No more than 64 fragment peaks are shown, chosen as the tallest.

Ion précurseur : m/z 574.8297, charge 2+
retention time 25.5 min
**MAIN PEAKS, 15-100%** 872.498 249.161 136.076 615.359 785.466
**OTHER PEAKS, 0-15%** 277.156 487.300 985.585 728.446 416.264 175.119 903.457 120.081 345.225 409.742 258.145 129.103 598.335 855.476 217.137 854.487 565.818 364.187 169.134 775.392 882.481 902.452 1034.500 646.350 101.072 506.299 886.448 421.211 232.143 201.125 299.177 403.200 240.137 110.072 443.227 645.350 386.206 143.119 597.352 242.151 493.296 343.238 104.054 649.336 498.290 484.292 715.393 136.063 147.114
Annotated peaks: 175.119 (y1), 345.225 (y3), 416.264 (y4), 487.300 (y5), 615.359 (y6), 728.446 (y7), 785.466 (y8), 872.498 (y9), 985.585 (y10), 493.296 (y10(2+)), 277.156 (b2), 364.187 (b3), 421.211 (b4), 598.335 (y6-NH3), 854.487 (y9-H2O), 855.476 (y9-NH3), 484.292 (y10-H2O(2+)), 403.200 (b4-H2O), 249.161 (a2), 565.818 (precursor-H2O(2+)), 201.125 (internal-LS), 240.137 (internal-LSG-H2O), 242.151 (internal-LQ), 258.145 (internal-LSG), 386.206 (internal-SGLQ), 101.072 (Imm-Q), 136.076 (Imm-Y)
Shortlist: {"YLSGLQAAGIR": 0.75, "another sequence or form": 0.25}
Neutral mass: 1147.645 Da

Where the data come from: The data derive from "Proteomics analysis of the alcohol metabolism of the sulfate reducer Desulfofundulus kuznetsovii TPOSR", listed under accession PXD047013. organism=Desulfofundulus sp. TPOSR. Recorded for this sample: strain: TPOSR (DSM 110707); genome: GCF_011393055.1; material: cells; treatment: lactate (20 mM) as electron donor; time: mid-exponential phase. Peptides were produced with trypsin as the protease. Instrument and fragmentation method: Orbitrap Exploris 480, HCD.